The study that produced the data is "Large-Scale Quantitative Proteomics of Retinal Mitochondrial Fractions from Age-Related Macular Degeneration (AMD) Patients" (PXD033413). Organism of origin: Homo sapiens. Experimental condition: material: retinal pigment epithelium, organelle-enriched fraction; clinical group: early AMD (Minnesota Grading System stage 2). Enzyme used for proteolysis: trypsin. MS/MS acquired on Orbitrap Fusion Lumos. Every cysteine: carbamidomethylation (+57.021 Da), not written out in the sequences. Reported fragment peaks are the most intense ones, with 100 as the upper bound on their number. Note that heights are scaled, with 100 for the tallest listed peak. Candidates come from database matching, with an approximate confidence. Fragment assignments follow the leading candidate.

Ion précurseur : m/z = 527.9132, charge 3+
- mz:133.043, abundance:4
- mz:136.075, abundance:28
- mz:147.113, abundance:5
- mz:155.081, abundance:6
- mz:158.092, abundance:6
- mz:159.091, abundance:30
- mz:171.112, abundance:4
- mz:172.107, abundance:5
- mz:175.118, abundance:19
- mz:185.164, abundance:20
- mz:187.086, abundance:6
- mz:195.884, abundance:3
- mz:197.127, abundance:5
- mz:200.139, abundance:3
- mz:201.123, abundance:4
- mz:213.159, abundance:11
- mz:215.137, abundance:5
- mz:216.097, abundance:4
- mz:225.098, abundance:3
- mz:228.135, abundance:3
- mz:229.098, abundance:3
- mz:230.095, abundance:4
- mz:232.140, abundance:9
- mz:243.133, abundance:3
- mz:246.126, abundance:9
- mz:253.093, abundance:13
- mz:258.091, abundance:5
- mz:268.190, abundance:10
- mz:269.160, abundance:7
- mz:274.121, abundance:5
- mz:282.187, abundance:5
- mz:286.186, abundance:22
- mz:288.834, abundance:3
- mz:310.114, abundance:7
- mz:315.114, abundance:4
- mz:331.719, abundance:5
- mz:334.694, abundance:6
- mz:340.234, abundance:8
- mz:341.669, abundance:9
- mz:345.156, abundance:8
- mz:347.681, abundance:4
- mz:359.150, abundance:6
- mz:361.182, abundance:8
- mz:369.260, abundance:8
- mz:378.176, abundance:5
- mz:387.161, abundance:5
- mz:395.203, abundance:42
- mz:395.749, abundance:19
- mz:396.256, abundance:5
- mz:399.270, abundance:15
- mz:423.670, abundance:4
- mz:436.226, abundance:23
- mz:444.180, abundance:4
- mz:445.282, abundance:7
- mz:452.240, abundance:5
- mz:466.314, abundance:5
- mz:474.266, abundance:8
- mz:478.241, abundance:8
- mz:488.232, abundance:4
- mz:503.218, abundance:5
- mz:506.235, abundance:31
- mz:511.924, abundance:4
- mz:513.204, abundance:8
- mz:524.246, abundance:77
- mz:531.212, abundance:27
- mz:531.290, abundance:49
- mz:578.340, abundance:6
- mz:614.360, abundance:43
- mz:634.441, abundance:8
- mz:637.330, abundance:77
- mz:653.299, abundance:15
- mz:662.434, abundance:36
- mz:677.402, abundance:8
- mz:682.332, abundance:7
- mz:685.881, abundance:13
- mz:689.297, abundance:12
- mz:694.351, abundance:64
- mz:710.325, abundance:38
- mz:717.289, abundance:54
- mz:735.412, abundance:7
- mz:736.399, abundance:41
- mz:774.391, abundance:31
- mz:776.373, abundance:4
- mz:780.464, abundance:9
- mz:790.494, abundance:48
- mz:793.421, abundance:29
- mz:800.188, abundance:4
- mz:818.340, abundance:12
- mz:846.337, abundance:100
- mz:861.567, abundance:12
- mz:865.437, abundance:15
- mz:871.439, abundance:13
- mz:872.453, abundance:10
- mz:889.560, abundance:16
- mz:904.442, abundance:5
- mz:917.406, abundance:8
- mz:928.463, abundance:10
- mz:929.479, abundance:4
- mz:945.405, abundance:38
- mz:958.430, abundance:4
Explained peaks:
- y1 +R, 175.118
- y3 +GY, 395.203
- y4 +E, 524.246
- y5 +I, 637.330
- y6 +V, 736.399
- y7 +E, 865.437
- b3 +RDD, 387.161
- b4 +G, 444.180
- b5 +S, 531.212
- b6 +W, 717.289
- b6 2+, 359.150
- b7 +E, 846.337
- b7 2+, 423.670
- b8 +V, 945.405
- y1-NH3, 158.092
- y3-NH3, 378.176
- y4-H2O, 506.235
- b5-H2O, 513.204
- a5, 503.218
- a6, 689.297
- a7, 818.340
- a8, 917.406
- internal VI-CO, 185.164
- internal VI, 213.159
- internal IE-CO, 215.137
- internal IE, 243.133
- Y immonium, 136.075
- W immonium, 159.091
First choice: RDDGSWEVIEGYR
Confidence: 99%
Modified residues: none | Error: -2.6 ppm | Explained intensity: 46% | Cleavages seen: 9 of 12 | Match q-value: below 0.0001 | Neutral mass: 1580.718 Da | Order taken from the database: R1-D3, G11-Y12